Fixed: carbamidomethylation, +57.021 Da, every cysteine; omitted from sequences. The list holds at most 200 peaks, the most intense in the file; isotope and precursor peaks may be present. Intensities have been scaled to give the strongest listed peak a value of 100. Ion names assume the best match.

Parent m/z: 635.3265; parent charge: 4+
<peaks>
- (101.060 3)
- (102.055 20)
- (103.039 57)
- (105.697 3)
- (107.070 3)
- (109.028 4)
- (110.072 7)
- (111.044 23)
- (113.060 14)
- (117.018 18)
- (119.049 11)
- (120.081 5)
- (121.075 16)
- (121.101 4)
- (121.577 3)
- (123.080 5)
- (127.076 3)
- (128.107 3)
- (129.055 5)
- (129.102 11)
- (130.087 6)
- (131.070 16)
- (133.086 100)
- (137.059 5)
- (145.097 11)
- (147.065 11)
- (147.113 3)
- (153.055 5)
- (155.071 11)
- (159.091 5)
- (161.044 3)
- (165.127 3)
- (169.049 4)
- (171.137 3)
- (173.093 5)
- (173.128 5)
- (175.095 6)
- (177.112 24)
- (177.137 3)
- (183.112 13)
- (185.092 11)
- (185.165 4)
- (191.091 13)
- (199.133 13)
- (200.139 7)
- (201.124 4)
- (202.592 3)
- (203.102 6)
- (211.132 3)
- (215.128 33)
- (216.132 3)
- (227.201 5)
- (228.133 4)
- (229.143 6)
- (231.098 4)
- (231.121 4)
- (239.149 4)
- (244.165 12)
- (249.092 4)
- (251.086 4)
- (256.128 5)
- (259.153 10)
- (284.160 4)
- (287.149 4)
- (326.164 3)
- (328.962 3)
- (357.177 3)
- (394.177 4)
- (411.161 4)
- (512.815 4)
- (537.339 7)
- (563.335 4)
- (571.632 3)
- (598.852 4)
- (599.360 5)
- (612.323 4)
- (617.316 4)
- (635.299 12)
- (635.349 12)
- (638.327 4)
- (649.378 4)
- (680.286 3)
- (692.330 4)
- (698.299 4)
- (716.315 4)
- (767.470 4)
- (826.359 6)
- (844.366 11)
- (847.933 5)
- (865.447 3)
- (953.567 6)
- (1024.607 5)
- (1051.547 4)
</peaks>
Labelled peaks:
y1 +K: 147.113
y2 +P: 244.165
y3 +S[+79.9663]: 411.161
y5 +KV: 638.327
y7 +NL: 865.447
y9 +SV: 1051.547
y11²⁺ +TA: 612.323
b2 +QV: 228.133
b3 +E: 357.177
b6 +TEE: 716.315
b8 +AG: 844.366
y1-H2O: 129.102
y1-NH3: 130.087
y7-H3PO4: 767.470
y9-H3PO4: 953.567
y10-H3PO4: 1024.607
y10-H3PO4²⁺: 512.815
y11-H3PO4²⁺: 563.335
y12-H3PO4²⁺: 598.852
y13-H3PO4²⁺: 649.378
b6-H2O: 698.299
b8-H2O: 826.359
a2: 200.139
Imm-E: 102.055
Sequence: QVETEEAGVVTTATASVNLKVS[+79.9663]PK
How sure: 90%
Other candidates: none in contention
Modified residues: phosphorylation on S22
Elemental formula: C105H181N28O42P
Monoisotopic mass: 2537.2626 Da
Explained intensity: 18%
Bond coverage: 11 of 23
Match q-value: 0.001
Measured neutral mass: 2537.277 Da
Order taken from the database: Q1-V2, T4-E6, A7-G8, V9-A13, T14-A15, S16-V17, N18-L19, K20-V21

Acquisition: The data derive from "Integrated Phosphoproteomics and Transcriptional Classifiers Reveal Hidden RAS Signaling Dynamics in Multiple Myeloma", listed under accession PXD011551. The sample was prepared from Homo sapiens. Experimental condition: health: multiple myeloma; strain: AMO-1; extract: phosphopeptide enrichment (Fe3+-IMAC). The proteins were cleaved with trypsin. Acquisition details: instrument Q Exactive Plus, fragmentation HCD.